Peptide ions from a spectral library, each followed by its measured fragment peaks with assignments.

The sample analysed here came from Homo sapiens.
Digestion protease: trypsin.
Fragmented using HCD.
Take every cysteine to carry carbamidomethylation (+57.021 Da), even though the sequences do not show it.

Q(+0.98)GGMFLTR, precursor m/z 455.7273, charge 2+
113.0714 3
115.0507 1 GG internal
120.0816 11 imm. F
129.1026 3
130.0505 10
133.0867 1
140.0820 1
141.0661 3
158.0926 3 y1-NH3+
159.0659 5
161.0745 3 GM-CO internal
168.0780 2
169.0615 7 b2-H2O+
175.1198 15 y1+
187.0723 11 b2+
189.0700 2 GM internal
201.0702 3
213.9934 3
227.0673 3 b3-NH3+
232.0048 2
233.1650 1 FL-CO internal
236.1042 3
239.0904 10
239.1634 4
241.0692 1
244.0937 4 b3+
246.0920 9 GGM internal
251.1208 5 MF-CO internal
257.9940 3
259.1415 6 y2-NH3+
261.1598 2 FL internal
264.9656 3
268.6641 4 y4++
276.1675 25 y2+
279.1169 3 MF internal
281.1259 10
284.0103 3
295.0139 7
299.1360 5
305.9932 9
306.9758 8
310.1841 3
312.1017 4
334.1844 6 y5++
336.1400 1 GMF internal
339.9977 2
354.2171 1
357.1250 3 b4-H2O+
365.1648 3
367.2046 1
372.2263 1 y3-NH3+
382.2007 2 y7-H2O++
389.2521 57 y3+
393.1602 1 GGMF internal
446.2305 20
447.2188 12 p-NH3++
465.9561 6
518.3100 1 y4-H2O+
519.2990 3 y4-NH3+
536.3217 100 y4+
667.3629 14 y5+
669.3705 1
724.3849 24 y6+
781.4023 14 y7+
Confidence: almost certain, 99%

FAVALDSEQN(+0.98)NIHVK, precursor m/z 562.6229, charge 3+
101.0712 12 imm. Q
102.0552 13 imm. E
104.0530 4
110.0715 18 imm. H
112.0764 3
120.0809 100 imm. F
129.0659 5
129.1023 52 y1-H2O+
130.0862 18 y1-NH3+
136.0756 18
143.1179 14 AV-CO internal
147.1127 28 y1+
157.1335 12 AL-CO internal
159.0764 4
159.0916 5
160.0425 4
171.1126 17 AV internal
173.1281 11
175.1189 20
178.0531 5
183.1124 5
185.1286 8 AL internal
185.1646 5
187.0710 4
187.1442 15
191.1179 37 a2+
197.1287 5
198.9704 5
199.1799 11
201.1235 10 LD-CO internal
212.1396 4
215.1397 10
219.1129 31 b2+
226.1184 4
227.1755 5
229.1172 7 LD internal
237.1334 4 HV internal
240.1339 9
242.1499 8 AVA internal
246.1805 6 y2+
257.1604 3
260.1967 5
300.1518 3 ALD internal
318.1805 5 b3+
383.2386 12 y3+
429.2449 7
471.2854 5
554.3411 6
564.3157 20
592.7803 5 y10++
610.3633 4 y5+
649.3190 4 y11++
684.8380 5 y12++
706.3674 8
725.3896 9 y6+
738.3657 6
836.4159 5 y7-NH3+
853.4417 6 y7+
886.5547 8
996.6075 3
997.5803 4
1014.6283 7
1069.5137 6 y9+
1184.5500 9 y10+
Confidence: highly likely, 90%
Alternatives: FAVALDSEQNN(+0.98)IHVK (less likely, 5%)